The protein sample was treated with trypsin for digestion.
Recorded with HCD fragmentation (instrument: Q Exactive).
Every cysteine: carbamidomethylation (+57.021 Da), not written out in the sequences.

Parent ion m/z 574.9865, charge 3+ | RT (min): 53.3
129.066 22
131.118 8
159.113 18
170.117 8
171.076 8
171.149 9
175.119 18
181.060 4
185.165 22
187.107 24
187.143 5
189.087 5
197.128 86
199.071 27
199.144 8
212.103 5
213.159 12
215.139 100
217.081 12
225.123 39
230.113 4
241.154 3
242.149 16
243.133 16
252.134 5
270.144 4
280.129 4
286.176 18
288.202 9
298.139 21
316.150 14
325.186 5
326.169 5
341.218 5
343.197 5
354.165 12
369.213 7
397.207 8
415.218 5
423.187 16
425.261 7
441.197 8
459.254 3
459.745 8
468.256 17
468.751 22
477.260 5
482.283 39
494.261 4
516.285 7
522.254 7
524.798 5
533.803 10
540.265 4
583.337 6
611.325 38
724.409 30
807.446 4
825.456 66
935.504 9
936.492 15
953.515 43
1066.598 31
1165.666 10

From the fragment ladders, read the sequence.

The precursor ion (m/z 574.9865, charge 3+) has a neutral mass of 1721.938 Da.

For the y series, read from the C-terminus and start from water plus a proton (19.018):
y1 175.119: +156.101 = R
y2 288.202: +113.083 = L/I
y3 425.261: +137.059 = H
y4 482.283: +57.022 = G
y5 611.325: +129.042 = E
y6 724.409: +113.084 = L/I
y7 825.456: +101.047 = T
y8 953.515: +128.059 = Q
y9 1066.598: +113.083 = L/I
y10 1165.666: +99.068 = V
Subtract the last y ion from the whole peptide (MH+): 557.28 = a stretch that the mass alone does not identify

Combined: {557.28}VLQTLEGHLR. These steps give only the mass of each gap. L stands for leucine or isoleucine, which have the same mass.

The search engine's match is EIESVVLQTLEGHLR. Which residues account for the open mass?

557.28: EIESV, 557.270 by calculation
Peptide mass: 1721.931 Da (calculated).

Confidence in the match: secure, 99%
Matched peaks: 175.119 -> y1, 288.202 -> y2, 425.261 -> y3, 482.283 -> y4, 611.325 -> y5, 724.409 -> y6, 825.456 -> y7, 953.515 -> y8, 477.260 -> y8++, 1066.598 -> y9, 533.803 -> y9++, 1165.666 -> y10, 583.337 -> y10++, 243.133 -> b2, 807.446 -> y7-H2O, 935.504 -> y8-H2O, 936.492 -> y8-NH3, 468.256 -> y8-H2O++, 468.751 -> y8-NH3++, 524.798 -> y9-H2O++, 225.123 -> b2-H2O, 354.165 -> b3-H2O, 441.197 -> b4-H2O, 540.265 -> b5-H2O, 215.139 -> a2, 159.113 -> SV-CO internal, 171.149 -> VV-CO internal, 185.165 -> VL-CO internal, 187.107 -> SV internal, 189.087 -> ES-CO internal, 199.071 -> ES-H2O internal, 199.144 -> VV internal, 212.103 -> QT-H2O internal, 213.159 -> VL internal, 217.081 -> ES internal, 230.113 -> QT internal, 242.149 -> LQ internal, 286.176 -> SVV internal, 298.139 -> ESV-H2O internal, 316.150 -> ESV internal, 325.186 -> LQT-H2O internal, 341.218 -> VLQ internal, 343.197 -> LQT internal, 415.218 -> ESVV internal